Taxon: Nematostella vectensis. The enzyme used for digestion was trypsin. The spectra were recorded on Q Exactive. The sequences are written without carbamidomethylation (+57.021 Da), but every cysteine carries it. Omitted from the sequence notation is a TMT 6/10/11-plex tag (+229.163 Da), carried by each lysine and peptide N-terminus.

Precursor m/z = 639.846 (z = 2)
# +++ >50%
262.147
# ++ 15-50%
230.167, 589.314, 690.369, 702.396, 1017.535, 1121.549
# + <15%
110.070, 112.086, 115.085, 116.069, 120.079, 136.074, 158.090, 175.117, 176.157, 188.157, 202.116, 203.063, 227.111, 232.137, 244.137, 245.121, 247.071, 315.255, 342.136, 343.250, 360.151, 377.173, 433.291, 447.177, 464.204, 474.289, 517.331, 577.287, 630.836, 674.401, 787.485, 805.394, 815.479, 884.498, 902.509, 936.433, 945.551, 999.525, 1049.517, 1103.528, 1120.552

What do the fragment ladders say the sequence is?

The 2+ precursor at m/z 639.846 corresponds to a neutral mass of 1277.677 Da.

Series: y; read from: C-terminus; start: water plus a proton (19.018):
y1 175.117: +156.099 = R
y2 262.147: +87.030 = S
y3 377.173: +115.026 = D
y4 464.204: +87.031 = S
y5 577.287: +113.083 = L/I
y6 690.369: +113.082 = L/I
y7 805.394: +115.025 = D
y8 936.433: +131.039 = M
Subtracting the last y ion from MH+: 342.25 = L/I with the terminal +229.16

b series, read from the N-terminus, starting from a proton (1.007):
b1 343.250: +342.243 = L/I with the terminal +229.16
b2 474.289: +131.039 = M
b3 589.314: +115.025 = D
b4 702.396: +113.082 = L/I
b5 815.479: +113.083 = L/I
b6 902.509: +87.030 = S
b7 1017.535: +115.026 = D
The whole peptide (MH+ - H2O) lies 243.14 above the last b ion, matching a mass that would fit R + S

matched_peptide = LMDLLSDSR; calculated_mass = 1277.685 Da. The mass differences alone cannot distinguish L from I.

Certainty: 99%
Ion assignments: 175.117 y1, 262.147 y2, 377.173 y3, 464.204 y4, 577.287 y5, 690.369 y6, 805.394 y7, 936.433 y8, 343.250 b1, 474.289 b2, 589.314 b3, 702.396 b4, 815.479 b5, 902.509 b6, 1017.535 b7, 158.090 y1-NH3, 244.137 y2-H2O, 245.121 y2-NH3, 360.151 y3-NH3, 447.177 y4-NH3, 884.498 b6-H2O, 999.525 b7-H2O, 315.255 a1, 674.401 a4, 787.485 a5, 630.836 prec-H2O^2, 203.063 int(SD), 247.071 int(MD), 112.086 R-NH3 immonium, 230.167 whole tag